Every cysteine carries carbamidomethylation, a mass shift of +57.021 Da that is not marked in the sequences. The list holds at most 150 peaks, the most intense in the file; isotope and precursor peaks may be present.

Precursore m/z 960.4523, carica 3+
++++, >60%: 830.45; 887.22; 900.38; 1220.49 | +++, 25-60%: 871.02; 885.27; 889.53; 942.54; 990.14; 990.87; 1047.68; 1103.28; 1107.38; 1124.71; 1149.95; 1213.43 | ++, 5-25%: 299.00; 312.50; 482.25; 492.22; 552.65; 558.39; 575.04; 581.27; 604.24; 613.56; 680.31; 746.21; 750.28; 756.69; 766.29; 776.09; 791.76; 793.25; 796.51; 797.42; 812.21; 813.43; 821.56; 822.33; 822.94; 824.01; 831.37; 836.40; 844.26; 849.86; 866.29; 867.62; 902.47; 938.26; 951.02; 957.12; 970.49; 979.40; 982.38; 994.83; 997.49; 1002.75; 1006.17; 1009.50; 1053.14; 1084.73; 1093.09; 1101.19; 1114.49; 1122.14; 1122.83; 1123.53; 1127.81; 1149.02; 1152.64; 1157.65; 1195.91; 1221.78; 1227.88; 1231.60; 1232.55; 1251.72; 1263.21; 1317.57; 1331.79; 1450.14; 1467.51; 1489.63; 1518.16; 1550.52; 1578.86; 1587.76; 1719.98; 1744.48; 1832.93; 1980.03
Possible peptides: {"VAALEAGEAS[Phospho]GALPTDADIM[Oxidation]PDLGASNVK": "90%"}
PTMs: phosphorylation on S10 and oxidation on M20
Theoretical neutral mass: 2878.3307 Da
Bonds covered: 8 of 28
Measured neutral mass: 2878.335 Da
Residues the ladder does not order: V1-L4, E5-A9, G11-A12, P14-I19, P21-L23, G24-K29
Annotated peaks:
y16++ 830.45
y17++ 887.22
y9 900.38
b13 1220.49
b12 1107.38
y24-H3PO4++ 1149.95
y10 or b22-H3PO4++ 1047.68
b20++ 990.87
y19++ 951.02
b12-H3PO4 1009.50
y25++ 1263.21
b9 812.21
b11-H3PO4 938.26
y6 575.04
b26-H2O++ 1251.72
b10 979.40
b19 1832.93
b14 or b27++ 1317.57
b20-NH3++ 982.38

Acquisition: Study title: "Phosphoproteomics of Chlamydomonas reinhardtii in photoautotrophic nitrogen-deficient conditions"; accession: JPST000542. Sample details: organism: Chlamydomonas reinhardtii; material: cells; medium: photoautotrophic, nitrogen-deficient, air with 5% CO2. The protein sample was treated with trypsin for digestion. MS instrument: LTQ Orbitrap. Fragment masses are of low resolution, good to about 0.5 m/z.